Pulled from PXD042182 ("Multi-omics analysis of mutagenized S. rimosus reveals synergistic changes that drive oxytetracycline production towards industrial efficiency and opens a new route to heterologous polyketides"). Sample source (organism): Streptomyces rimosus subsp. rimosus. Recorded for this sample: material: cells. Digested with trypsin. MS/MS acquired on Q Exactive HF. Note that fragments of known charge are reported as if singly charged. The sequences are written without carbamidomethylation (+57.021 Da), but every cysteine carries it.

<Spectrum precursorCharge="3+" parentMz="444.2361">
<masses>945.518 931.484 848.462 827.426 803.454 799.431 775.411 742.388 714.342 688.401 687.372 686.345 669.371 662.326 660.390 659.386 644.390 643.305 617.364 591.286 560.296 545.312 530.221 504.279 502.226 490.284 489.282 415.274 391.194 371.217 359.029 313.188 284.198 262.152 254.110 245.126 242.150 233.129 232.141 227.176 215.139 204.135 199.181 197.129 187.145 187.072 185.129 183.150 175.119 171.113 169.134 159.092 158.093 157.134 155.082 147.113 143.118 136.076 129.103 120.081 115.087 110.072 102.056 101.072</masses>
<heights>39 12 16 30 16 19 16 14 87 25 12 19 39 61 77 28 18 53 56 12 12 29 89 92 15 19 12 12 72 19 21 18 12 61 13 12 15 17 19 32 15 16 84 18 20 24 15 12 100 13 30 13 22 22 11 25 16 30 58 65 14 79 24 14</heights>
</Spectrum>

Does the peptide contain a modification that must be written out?
No modifications to list.

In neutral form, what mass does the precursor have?
1329.686 Da, from (m/z − 1.00728) × 3.

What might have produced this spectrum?
DREEIALIESR
Confidence in the match: firm, 99%

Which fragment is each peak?
102.056 = imm E, 158.093 = y1-NH3, 175.119 = y1, 245.126 = y2-NH3, 262.152 = y2, 391.194 = y3, 502.226 = a4, 504.279 = y4, 530.221 = b4, 617.364 = y5, 643.305 = b5, 686.345 = a6, 688.401 = y6, 714.342 = b6, 799.431 = a7, 827.426 = b7